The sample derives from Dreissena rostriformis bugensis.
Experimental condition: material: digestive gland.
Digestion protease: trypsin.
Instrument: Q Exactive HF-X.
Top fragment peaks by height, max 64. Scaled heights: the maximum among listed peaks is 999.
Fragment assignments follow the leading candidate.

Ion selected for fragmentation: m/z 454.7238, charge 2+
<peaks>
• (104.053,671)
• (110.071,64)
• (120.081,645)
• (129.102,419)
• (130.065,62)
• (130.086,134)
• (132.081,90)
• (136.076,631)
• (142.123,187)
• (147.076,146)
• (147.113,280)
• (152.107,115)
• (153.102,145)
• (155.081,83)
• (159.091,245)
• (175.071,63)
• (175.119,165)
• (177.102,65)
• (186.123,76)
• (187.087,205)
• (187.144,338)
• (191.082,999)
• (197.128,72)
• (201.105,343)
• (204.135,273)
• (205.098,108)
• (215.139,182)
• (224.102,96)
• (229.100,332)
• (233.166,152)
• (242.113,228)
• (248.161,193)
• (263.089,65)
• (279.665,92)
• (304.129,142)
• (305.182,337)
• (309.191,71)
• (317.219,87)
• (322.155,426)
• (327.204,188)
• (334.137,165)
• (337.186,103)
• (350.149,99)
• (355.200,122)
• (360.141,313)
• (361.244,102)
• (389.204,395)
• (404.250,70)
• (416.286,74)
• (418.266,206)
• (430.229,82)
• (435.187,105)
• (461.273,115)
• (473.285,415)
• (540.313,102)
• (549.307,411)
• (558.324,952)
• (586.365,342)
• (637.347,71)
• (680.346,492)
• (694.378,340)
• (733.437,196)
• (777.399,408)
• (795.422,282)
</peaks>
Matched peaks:
147.113 → y1 +K
204.135 → y2 +G
305.182 → y3 +T
418.266 → y4 +L
549.307 → y5 +M
680.346 → y6 +M
777.399 → y7 +P
389.204 → y7²⁺
229.100 → b2 +MP
360.141 → b3 +M
129.102 → y1-H2O
130.086 → y1-NH3
186.123 → y2-H2O
201.105 → a2
104.053 → Imm-M
Best match: MPMMLTGK, probability 99%
Mods: none | Formula: C38H69N9O10S3 | Monoisotopic mass: 907.4330 Da | Share of listed intensity explained: 34% | Bond coverage: 7 of 7 | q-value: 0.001 | Observed mass: 907.433 Da | Specificity: one end was not made by the enzyme | Stretches of unproven order: none